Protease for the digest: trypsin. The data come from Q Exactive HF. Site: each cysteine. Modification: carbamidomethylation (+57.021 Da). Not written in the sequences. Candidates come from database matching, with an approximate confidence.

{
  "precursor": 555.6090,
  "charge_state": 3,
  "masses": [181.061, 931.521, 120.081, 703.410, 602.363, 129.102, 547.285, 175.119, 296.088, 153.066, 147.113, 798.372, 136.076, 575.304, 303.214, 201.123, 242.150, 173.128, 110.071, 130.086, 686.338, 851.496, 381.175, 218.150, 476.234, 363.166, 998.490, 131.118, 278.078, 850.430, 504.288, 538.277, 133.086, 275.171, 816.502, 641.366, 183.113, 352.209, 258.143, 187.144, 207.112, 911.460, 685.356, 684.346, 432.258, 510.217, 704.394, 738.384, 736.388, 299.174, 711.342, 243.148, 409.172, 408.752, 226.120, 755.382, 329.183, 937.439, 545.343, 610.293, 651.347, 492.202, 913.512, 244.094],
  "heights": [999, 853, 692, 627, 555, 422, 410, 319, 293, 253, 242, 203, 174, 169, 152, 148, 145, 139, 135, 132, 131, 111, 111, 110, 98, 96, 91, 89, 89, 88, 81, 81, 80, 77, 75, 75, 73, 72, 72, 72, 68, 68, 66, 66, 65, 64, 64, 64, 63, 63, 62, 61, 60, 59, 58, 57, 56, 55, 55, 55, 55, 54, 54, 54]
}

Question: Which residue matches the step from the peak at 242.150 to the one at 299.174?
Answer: Difference 57.024, in line with glycine (G) (residue mass 57.021).

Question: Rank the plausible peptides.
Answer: LQGVSDQSFQVEEAK
Estimated confidence: 0.99

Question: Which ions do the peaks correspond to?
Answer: 147.113 = y1; 218.150 = y2; 476.234 = y4; 575.304 = y5; 850.430 = y7; 242.150 = b2; 299.174 = b3; 129.102 = y1-H2O; 130.086 = y1-NH3; 201.123 = y2-NH3; 329.183 = y3-H2O; 685.356 = y6-H2O; 686.338 = y6-NH3; 363.166 = int QSF; 120.081 = F immonium

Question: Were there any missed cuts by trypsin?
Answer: No missed cleavages.

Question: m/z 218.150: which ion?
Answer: At m/z 218.150: y2, corresponding to the last 2 residues (AK), charge 1+.

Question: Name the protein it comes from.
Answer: Laminin subunit gamma-2 (LAMC2, Q13753), residues 858 to 872.

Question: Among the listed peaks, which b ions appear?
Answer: b2 and b3.